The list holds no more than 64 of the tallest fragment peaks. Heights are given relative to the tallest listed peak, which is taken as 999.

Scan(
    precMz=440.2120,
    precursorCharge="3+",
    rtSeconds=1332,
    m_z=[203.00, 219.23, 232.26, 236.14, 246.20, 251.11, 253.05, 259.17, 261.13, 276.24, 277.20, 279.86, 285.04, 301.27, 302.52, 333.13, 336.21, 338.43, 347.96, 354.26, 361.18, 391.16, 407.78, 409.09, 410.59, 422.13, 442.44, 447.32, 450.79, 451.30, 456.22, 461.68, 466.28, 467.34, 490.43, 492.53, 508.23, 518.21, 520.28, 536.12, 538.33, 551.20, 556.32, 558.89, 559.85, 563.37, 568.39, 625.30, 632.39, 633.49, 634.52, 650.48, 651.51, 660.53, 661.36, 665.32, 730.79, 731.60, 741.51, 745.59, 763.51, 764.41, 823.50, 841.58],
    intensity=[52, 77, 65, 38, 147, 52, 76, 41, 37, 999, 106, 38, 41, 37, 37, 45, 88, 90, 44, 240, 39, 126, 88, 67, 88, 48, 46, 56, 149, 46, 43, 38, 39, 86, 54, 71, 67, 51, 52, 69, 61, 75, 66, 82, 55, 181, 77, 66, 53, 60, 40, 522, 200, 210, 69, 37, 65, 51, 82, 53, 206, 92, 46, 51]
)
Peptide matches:
  TTTDHLSATDTR, secure, 99%
Calculated monoisotopic mass: 1317.6161 Da
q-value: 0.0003
Peak identities: 276.24: y2; 391.16: y3; 450.79: y8²⁺; 538.33: b5-H2O; 556.32: b5; 558.89: y10²⁺; 563.37: y5; 650.48: y6; 651.51: y6 M+1; 763.51: y7; 764.41: y7 M+1

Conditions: Sample from Arabidopsis thaliana. The proteins had been digested by trypsin. The instrument in this experiment was Orbitrap Fusion; ions were fragmented by HCD. Expect fragment mass errors of up to 0.5 m/z.